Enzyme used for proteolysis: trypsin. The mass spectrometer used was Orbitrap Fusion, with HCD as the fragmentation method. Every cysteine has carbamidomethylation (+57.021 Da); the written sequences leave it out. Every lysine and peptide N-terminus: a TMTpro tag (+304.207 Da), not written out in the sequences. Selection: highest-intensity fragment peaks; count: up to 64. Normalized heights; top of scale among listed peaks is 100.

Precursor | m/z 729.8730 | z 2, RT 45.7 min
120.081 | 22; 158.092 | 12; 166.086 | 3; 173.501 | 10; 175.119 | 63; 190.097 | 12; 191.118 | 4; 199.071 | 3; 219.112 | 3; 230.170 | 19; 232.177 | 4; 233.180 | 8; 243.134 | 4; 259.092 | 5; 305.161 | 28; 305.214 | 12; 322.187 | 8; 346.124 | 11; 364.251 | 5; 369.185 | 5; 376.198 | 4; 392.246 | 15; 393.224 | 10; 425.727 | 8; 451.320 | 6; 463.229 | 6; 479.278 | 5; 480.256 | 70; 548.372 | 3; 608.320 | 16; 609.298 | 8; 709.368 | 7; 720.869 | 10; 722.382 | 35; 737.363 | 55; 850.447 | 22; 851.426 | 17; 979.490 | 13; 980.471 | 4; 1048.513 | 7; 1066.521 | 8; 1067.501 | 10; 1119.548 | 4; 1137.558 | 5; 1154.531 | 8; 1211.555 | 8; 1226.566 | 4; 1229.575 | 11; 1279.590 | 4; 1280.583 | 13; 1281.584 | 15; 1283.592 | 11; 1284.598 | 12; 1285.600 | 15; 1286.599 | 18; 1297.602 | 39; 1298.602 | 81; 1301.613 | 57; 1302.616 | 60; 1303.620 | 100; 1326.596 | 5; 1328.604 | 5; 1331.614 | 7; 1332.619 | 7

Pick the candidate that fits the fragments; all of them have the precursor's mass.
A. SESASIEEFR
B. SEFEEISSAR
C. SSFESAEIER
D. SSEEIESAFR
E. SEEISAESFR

SSEEIESAFR, choice D.

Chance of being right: 0.99
Labelled peaks: y4 = 480.256, y1 = 175.119, b4 = 737.363, y6 = 722.382, y2-NH3 = 305.161, b5 = 850.447, imm(F) = 120.081, y7 = 851.426, b3 = 608.320, b1 = 392.246, b6 = 979.490, cleaved tag = 305.214, y1-NH3 = 158.092, SEE internal = 346.124, y9 = 1067.501, p-H2O^2 = 720.869, y3 = 393.224, y2 = 322.187, y5 = 609.298, b7 = 1066.521, a4 = 709.368, b7-H2O = 1048.513, y4-NH3 = 463.229, b2 = 479.278, b8 = 1137.558, a1 = 364.251, EE internal = 259.092, b8-H2O = 1119.548, EI internal = 243.134, AF-CO internal = 191.118, y8 = 980.471, y3-NH3 = 376.198, AF internal = 219.112